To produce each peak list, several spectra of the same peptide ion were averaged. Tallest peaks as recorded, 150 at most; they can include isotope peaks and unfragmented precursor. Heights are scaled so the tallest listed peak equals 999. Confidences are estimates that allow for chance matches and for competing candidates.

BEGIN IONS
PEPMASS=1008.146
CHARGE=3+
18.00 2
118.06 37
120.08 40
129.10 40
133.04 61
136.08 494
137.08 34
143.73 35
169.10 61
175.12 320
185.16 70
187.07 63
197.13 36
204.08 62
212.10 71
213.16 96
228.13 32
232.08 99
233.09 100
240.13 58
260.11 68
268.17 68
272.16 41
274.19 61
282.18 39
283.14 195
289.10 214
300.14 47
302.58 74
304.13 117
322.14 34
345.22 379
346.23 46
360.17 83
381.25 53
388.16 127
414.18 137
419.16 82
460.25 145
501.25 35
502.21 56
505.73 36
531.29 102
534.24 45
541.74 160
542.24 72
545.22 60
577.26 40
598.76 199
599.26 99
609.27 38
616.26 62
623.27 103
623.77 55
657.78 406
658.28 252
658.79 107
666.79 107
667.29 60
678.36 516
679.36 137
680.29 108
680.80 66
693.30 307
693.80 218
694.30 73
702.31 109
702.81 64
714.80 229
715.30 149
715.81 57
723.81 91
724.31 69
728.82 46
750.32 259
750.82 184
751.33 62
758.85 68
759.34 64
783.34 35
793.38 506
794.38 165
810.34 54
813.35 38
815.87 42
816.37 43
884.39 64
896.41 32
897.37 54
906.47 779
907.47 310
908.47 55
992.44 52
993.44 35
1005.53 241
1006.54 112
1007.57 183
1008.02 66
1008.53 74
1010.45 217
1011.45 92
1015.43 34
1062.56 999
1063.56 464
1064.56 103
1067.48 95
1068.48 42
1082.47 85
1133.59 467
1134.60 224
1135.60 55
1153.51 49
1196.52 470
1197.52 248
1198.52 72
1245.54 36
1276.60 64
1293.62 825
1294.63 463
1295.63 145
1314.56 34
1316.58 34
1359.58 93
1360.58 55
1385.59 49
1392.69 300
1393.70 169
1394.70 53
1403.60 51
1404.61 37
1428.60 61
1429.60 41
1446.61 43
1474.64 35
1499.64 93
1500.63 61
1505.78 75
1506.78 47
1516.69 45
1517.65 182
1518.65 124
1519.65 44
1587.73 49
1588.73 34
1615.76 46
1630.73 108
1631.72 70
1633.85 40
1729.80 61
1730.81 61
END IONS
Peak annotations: immonium F = 120.08, immonium C(cam) = 133.04, immonium Y = 136.08, immonium Y 13C = 137.08, int. PA = 169.10, y1 = 175.12, int. LV-CO = 185.16, int. GE = 187.07, int. C[Carbamidomethyl]A-CO = 204.08, b2 = 212.10, int. LV = 213.16, int. AGV = 228.13, int. C[Carbamidomethyl]A = 232.08, int. VC[Carbamidomethyl] = 260.11, int. SAL = 272.16, y2 = 274.19, b3 = 283.14, int. C[Carbamidomethyl]AG = 289.10, int. PAM = 300.14, int. YSA-H2O = 304.13, int. YSA = 322.14, y3 = 345.22, y3 13C = 346.23, int. VC[Carbamidomethyl]AG = 388.16, b4 = 414.18, y4 = 460.25, int. PAMMA = 502.21, b10(2+) = 505.73, y5 = 531.29, b11(2+) = 534.24, b5 = 545.22, b12(2+) = 598.76, b12(2+) 13C = 599.26, b6 = 616.26, y6 = 678.36, y6 13C = 679.36, b13(2+) = 680.29, b13(2+) 13C = 680.80, b14-H2O(2+) = 714.80, b14-H2O(2+) 13C = 715.30, b14-H2O(2+) 13C2 = 715.81, b14(2+) = 723.81, b14(2+) 13C = 724.31, b15-H2O(2+) = 750.32, b15-H2O(2+) 13C = 750.82, b15-H2O(2+) 13C2 = 751.33, y7 = 793.38, y7 13C = 794.38, b8 = 810.34, b16(2+) = 815.87, b16(2+) 13C = 816.37, b9 = 897.37, y8 = 906.47, y8 13C = 907.47, y8 13C2 = 908.47, b10-H2O = 992.44, b10-H2O 13C = 993.44, y9 = 1005.53, y9 13C = 1006.54, b10 = 1010.45, b10 13C = 1011.45, y10 = 1062.56, y10 13C = 1063.56, y10 13C2 = 1064.56, b11 = 1067.48, b11 13C = 1068.48, y11 = 1133.59, y11 13C = 1134.60, y11 13C2 = 1135.60, b12 = 1196.52, b12 13C = 1197.52, b12 13C2 = 1198.52, y12-NH3 = 1276.60, y12 = 1293.62, y12 13C = 1294.63, y12 13C2 = 1295.63, b13 = 1359.58, b13 13C = 1360.58, y13 = 1392.69, y13 13C = 1393.70, y13 13C2 = 1394.70, b14-H2O = 1428.60, b14-H2O 13C = 1429.60, b14 = 1446.61, b15-H2O = 1499.64, b15-H2O 13C = 1500.63, y14 = 1505.78, y14 13C = 1506.78, b15 = 1517.65, b15 13C = 1518.65, b15 13C2 = 1519.65, b16 = 1630.73, b16 13C = 1631.72, b17 = 1729.80, b17 13C = 1730.81
Best candidate: [Carbamyl]-APAMMAGHSLGEYSALVC[Carbamidomethyl]AGVIDFADAVR
Confidence in the match: firm, 99%
Other contenders: none
Modifications: carbamylation on the N-terminus and carbamidomethylation on C18
Bonds covered: 26 of 28
Protein match: Malonyl CoA-acyl carrier protein transacylase (fabD, P0AAI9)
Species: Escherichia coli
Order not fixed by the main ion series: A1-P2, G7-H8

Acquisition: This one is from Escherichia coli. Acquired with HCD fragmentation.